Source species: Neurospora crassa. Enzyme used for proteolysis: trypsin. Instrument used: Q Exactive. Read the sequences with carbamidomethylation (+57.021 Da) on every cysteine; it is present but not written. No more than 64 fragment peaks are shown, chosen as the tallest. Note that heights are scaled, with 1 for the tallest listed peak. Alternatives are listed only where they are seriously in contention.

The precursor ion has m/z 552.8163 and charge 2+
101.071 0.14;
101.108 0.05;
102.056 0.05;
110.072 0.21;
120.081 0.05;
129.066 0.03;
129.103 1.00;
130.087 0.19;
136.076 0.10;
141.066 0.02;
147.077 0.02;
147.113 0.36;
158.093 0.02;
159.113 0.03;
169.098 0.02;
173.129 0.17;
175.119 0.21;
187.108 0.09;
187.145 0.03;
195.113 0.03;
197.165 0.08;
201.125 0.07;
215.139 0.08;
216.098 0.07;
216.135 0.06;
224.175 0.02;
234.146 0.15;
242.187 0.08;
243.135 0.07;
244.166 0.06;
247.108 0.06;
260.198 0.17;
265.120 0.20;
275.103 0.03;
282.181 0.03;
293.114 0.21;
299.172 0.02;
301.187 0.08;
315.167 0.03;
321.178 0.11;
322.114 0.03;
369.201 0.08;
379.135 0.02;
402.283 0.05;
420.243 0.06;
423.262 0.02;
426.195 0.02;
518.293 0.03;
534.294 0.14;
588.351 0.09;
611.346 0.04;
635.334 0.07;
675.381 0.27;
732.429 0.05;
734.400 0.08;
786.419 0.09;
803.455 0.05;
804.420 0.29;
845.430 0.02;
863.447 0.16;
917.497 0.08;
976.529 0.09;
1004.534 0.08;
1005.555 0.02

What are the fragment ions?
ion	m/z
y1	147.113
y2	234.146
y3	321.178
y4	420.243
y5	534.294
y6	635.334
y7	734.400
y8	863.447
y9	976.529
b2	242.187
y1-H2O	129.103
y1-NH3	130.087
y2-H2O	216.135
y8-H2O	845.430
b2-H2O	224.175
a1	101.108
internal-VTN	315.167
immonium E	102.056

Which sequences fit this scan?
KLEVTNVSSK (confidence 99%)